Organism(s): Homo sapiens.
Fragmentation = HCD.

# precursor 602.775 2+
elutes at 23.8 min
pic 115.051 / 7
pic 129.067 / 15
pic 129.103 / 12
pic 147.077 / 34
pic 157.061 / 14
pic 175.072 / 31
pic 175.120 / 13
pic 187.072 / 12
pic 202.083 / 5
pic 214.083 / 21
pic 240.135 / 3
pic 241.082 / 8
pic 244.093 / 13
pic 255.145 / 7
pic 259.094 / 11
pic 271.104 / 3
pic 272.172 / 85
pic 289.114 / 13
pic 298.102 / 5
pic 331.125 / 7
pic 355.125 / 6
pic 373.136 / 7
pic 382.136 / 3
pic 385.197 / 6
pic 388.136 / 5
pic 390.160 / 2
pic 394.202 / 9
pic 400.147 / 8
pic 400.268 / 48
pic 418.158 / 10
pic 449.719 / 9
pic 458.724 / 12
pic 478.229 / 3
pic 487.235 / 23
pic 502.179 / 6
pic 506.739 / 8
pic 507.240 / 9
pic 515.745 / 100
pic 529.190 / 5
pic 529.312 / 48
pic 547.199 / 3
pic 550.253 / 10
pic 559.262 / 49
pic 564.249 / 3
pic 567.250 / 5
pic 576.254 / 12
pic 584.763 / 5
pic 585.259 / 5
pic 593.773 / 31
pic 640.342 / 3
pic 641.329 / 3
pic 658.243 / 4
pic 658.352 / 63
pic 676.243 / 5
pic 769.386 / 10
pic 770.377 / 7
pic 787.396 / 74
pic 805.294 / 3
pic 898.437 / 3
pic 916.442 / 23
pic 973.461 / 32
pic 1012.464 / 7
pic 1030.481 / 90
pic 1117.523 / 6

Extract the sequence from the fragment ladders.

The neutral mass calculated from the precursor m/z 602.775 and charge 2+ is 1203.535 Da.

Beginning at water plus a proton (19.018), read the y ions from the C-terminus:
y1 175.120: +156.102 = R
y2 272.172: +97.052 = P
y3 400.268: +128.096 = K
y4 529.312: +129.044 = E
y5 658.352: +129.040 = E
y6 787.396: +129.044 = E
y7 916.442: +129.046 = E
y8 973.461: +57.019 = G
y9 1030.481: +57.020 = G
y10 1117.523: +87.042 = S
Final y -> MH+: 87.02 = S

b series, reading in from the N-terminus, initial value a proton (1.007):
b2 175.072: +174.065 = tentatively S + S
b? 289.114: +114.042 = tentatively N, or G + G
b? 418.158: +129.044 = E
b? 547.199: +129.041 = E
b? 676.243: +129.044 = E
b? 805.294: +129.051 = E
End of the b ladder to MH+ - H2O: 381.24 = residues not identified by this step

The spectrum matches SSGGEEEEKPR, whose calculated mass is 1203.537 Da.

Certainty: 99%
Matched peaks:
115.051,internal GG
147.077,a2
157.061,b2-H2O
175.072,b2
175.120,y1
187.072,internal GE
202.083,internal SGG
214.083,b3-H2O
241.082,internal EE-H2O
244.093,internal GGE
255.145,y2-NH3
259.094,internal EE
271.104,b4-H2O
272.172,y2
289.114,b4
331.125,internal SGGE
373.136,internal GGEE
385.197,y6-H2O²⁺
388.136,internal EEE
390.160,a5
394.202,y6²⁺
400.147,b5-H2O
400.268,y3
418.158,b5
449.719,y7-H2O²⁺
458.724,y7²⁺
478.229,y8-H2O²⁺
487.235,y8²⁺
506.739,y9-H2O²⁺
507.240,y9-H2O²⁺ isotope
515.745,y9²⁺
529.190,b6-H2O
529.312,y4
547.199,b6
550.253,y10-H2O²⁺
559.262,y10²⁺
593.773,p-H2O²⁺
640.342,y5-H2O
641.329,y5-NH3
658.352,y5
676.243,b7
769.386,y6-H2O
770.377,y6-NH3
787.396,y6
805.294,b8
898.437,y7-H2O
916.442,y7
973.461,y8
1012.464,y9-H2O
1030.481,y9
1117.523,y10